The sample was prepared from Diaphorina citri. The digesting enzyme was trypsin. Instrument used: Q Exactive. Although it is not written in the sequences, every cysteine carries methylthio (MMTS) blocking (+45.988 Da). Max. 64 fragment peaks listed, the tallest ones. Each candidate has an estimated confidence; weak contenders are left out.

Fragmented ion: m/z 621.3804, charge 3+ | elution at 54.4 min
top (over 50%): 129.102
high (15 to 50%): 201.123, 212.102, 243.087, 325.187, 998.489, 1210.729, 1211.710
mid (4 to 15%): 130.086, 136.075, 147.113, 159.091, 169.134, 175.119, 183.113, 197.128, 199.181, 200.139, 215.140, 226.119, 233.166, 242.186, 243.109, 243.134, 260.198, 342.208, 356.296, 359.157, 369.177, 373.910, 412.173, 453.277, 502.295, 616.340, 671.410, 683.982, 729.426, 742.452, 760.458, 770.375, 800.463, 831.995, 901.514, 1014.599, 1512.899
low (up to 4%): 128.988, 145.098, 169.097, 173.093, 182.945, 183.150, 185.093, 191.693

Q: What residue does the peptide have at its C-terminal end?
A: K, that is, lysine.

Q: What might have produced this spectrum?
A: AKPNLKPVLTAINNQLK
Est. probability: 0.99

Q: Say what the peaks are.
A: y1-H2O 129.102; y1-NH3 130.086; y1 147.113; b2-NH3 183.113; b2 200.139; y2-H2O 242.186; y2 260.198; int PNL 325.187; y4 502.295; y5 616.340; y6 729.426; y7 800.463; y15 2+ 831.995; y8 901.514; y9 1014.599; y11 1210.729

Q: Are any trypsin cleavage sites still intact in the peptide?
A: No, none.

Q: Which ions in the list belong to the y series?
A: y1, y2, y4, y5, y6, y7, y8, y9, y11 and y15.